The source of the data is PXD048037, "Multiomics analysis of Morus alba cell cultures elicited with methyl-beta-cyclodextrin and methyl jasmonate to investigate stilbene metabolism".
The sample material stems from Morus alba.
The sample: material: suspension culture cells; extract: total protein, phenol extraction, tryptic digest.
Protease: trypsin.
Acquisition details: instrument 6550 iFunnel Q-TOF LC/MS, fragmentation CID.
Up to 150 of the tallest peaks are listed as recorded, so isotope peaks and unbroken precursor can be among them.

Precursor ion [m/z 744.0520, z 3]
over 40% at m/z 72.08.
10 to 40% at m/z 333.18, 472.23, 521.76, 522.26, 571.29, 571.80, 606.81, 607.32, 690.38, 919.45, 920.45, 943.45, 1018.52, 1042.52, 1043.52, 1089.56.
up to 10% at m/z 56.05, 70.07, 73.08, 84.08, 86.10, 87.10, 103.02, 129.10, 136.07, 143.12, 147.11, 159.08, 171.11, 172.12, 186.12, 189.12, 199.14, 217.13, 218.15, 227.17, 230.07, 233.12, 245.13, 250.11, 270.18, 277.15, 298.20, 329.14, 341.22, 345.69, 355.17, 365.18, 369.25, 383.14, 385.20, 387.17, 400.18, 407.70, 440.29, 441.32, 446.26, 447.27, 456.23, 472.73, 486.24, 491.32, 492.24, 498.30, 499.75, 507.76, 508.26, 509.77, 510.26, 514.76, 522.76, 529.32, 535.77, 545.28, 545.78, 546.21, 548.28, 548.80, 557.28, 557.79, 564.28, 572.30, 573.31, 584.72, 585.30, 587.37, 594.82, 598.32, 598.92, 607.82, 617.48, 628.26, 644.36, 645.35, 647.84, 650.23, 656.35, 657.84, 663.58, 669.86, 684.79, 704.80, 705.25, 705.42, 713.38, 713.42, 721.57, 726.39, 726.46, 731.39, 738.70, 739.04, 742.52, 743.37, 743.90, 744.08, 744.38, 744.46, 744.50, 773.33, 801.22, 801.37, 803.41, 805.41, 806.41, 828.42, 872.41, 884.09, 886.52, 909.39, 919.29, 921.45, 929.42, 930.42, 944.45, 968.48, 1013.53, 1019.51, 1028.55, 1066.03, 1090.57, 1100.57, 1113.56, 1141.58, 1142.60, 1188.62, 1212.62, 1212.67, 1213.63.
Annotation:
147.11 → y1
218.15 → y2
333.18 → y3
446.26 → y4
690.38 → y6
345.69 → y6^2
805.41 → y7
919.45 → y8
1018.52 → y9
509.77 → y9^2
1089.56 → y10
545.28 → y10^2
1188.62 → y11
594.82 → y11^2
1066.03 → y20^2
171.11 → b2
828.42 → b8
943.45 → b9
472.23 → b9^2
1042.52 → b10
521.76 → b10^2
1141.58 → b11
571.29 → b11^2
1212.62 → b12
606.81 → b12^2
656.35 → b13^2
713.38 → b14^2
647.84 → b13-NH3^2
143.12 → a2
159.08 → int AS
230.07 → int ND
329.14 → int VND
369.25 → int VVAV
400.18 → int AVND
70.07 → imm. P
72.08 → imm. V
86.10 → imm. L/I
73.08 → imm. V M+1
172.12 → b2 M+1
472.73 → b9^2 M+1
522.26 → b10^2 M+1
545.78 → y10^2 M+1
571.80 → b11^2 M+1
572.30 → b11^2 M+2
607.32 → b12^2 M+1
607.82 → b12^2 M+2
944.45 → b9 M+1
1043.52 → b10 M+1
1090.57 → y10 M+1
1213.63 → b12 M+1
Interpretation: VAASRDDIDVVAVNDPFIDAK
Confidence: very high, 99%
Mods: none | Molecular formula: C97H156N26O34 | Mass error: +2.9 ppm | Explained intensity: 61% | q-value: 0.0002